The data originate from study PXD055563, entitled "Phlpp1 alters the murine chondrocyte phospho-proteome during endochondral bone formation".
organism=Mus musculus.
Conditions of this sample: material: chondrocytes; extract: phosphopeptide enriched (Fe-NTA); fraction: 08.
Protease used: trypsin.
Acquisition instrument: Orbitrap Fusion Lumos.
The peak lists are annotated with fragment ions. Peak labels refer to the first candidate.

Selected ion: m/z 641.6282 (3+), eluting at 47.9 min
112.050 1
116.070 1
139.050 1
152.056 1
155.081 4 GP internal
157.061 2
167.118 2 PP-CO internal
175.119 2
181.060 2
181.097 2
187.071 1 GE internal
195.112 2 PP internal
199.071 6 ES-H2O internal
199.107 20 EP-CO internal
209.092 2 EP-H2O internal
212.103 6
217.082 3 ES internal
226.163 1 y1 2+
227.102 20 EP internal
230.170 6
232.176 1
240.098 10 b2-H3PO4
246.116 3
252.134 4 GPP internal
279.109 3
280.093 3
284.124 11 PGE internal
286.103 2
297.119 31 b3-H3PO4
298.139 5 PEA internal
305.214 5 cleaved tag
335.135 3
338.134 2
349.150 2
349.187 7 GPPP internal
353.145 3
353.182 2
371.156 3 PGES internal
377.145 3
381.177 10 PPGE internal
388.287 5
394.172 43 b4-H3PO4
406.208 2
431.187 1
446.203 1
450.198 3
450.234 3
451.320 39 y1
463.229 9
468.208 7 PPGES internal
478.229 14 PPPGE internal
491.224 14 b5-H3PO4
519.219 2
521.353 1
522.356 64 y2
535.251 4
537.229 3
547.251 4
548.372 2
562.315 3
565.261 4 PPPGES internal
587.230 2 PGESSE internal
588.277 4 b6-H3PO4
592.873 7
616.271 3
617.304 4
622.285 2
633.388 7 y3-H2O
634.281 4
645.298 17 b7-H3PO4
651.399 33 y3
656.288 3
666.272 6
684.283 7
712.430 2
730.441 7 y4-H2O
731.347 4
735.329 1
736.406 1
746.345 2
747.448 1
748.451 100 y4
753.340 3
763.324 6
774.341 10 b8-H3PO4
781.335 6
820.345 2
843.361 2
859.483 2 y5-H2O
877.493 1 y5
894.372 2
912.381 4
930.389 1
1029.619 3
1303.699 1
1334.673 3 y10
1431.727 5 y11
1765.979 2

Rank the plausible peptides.
[+42.0106]-S[+79.9663]QGPPPGESSEPEAK[+304.2071]
Estimated probability: 0.99

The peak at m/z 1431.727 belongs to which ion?
That's y11 at m/z 1431.727, in other words the last 11 residues (PPGESSEPEAK), charge 1+.

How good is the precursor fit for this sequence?
The error is -0.2 ppm relative to the theoretical m/z of 641.6283.